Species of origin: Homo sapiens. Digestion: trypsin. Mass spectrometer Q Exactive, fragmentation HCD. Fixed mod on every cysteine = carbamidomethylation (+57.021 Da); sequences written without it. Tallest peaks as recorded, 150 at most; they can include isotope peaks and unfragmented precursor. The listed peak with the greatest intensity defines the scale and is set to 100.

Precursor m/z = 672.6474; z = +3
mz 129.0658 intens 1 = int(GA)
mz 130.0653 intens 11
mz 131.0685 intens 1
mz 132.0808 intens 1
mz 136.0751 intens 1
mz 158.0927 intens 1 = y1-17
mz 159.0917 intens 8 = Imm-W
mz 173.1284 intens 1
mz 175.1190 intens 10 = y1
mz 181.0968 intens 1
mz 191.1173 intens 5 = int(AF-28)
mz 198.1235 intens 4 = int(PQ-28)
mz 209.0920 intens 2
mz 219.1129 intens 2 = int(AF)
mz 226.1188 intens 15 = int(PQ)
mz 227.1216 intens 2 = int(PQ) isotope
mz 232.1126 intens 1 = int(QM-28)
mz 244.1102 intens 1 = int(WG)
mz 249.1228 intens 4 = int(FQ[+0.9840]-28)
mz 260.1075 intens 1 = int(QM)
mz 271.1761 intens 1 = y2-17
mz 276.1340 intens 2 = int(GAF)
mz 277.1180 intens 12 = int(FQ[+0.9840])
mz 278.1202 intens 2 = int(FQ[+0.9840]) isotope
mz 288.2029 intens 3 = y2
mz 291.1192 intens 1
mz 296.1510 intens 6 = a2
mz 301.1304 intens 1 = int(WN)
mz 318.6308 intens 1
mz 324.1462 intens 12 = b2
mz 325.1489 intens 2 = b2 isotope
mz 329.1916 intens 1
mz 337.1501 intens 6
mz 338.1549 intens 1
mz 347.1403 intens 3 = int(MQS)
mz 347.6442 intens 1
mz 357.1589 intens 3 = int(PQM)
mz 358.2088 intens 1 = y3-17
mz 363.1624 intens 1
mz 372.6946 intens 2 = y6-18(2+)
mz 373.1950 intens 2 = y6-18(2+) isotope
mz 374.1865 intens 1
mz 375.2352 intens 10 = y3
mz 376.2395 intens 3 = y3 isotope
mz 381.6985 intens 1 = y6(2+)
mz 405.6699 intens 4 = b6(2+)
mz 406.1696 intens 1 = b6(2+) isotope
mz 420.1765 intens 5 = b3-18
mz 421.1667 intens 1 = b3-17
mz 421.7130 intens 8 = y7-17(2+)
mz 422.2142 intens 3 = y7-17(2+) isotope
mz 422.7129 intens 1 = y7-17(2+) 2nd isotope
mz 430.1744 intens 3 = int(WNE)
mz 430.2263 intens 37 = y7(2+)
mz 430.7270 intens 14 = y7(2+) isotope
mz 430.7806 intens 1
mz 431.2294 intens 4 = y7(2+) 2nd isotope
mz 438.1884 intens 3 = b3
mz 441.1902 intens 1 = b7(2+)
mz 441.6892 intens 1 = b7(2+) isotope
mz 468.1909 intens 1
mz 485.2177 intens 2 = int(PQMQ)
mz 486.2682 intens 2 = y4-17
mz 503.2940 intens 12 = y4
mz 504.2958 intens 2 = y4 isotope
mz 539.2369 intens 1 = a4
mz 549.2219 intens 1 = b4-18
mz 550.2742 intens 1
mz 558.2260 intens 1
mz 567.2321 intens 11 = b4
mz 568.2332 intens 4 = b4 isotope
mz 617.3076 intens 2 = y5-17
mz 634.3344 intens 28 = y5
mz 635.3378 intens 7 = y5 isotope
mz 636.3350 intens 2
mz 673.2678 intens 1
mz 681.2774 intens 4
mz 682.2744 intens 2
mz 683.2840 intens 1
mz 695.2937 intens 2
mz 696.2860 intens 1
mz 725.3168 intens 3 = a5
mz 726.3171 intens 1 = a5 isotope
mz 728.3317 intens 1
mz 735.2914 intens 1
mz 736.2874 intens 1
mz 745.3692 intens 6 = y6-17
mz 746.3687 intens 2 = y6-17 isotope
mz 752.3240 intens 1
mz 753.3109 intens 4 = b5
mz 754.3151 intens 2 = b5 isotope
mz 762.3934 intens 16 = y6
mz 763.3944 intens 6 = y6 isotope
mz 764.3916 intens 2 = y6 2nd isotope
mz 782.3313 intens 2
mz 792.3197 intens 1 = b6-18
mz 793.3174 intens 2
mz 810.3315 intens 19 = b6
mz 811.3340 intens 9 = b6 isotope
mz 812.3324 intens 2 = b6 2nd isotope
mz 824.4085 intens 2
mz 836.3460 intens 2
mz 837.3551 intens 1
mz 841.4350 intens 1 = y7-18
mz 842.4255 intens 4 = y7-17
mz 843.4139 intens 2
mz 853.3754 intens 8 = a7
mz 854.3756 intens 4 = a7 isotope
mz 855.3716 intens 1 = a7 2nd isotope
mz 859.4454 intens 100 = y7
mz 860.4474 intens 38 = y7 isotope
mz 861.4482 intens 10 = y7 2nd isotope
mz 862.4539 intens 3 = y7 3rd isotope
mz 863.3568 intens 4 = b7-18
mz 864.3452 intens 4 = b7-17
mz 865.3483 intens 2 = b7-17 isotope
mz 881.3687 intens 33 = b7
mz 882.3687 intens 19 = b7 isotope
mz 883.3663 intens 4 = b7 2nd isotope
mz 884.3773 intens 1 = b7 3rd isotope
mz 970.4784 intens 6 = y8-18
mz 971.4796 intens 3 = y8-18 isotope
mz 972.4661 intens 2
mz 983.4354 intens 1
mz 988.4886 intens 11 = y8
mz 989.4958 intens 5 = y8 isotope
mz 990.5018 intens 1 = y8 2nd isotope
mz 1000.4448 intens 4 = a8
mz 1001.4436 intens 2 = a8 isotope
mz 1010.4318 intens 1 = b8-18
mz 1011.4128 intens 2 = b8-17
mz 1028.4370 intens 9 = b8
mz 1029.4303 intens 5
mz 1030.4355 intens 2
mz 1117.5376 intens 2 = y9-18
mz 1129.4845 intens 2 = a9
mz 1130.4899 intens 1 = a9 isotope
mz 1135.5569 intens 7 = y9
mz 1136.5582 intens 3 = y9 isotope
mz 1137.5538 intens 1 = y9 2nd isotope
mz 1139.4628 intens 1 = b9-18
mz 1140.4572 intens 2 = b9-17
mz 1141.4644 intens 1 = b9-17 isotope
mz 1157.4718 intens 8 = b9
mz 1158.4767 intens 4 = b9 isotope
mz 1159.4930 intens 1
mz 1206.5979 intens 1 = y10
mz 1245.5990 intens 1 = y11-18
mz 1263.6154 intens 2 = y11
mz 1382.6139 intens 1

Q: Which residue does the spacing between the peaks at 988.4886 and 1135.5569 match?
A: Delta = 147.0683; match: phenylalanine (F) (residue mass 147.0684).

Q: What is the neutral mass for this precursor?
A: By the relation M = (m/z − 1.00728) × 3, M is 2014.920 Da.

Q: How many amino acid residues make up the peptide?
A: Residue count: 16.

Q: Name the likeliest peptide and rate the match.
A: {"HWNEWGAFQ[+0.9840]PQMQSLR": 0.99}

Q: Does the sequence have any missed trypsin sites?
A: Zero.

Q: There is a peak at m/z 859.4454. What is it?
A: What appears at m/z 859.4454 is y7, namely the last 7 residues (PQMQSLR), charge 1+.

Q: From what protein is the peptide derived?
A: Beta-crystallin B1 (CRYBB1, P53674), residues 215 to 230.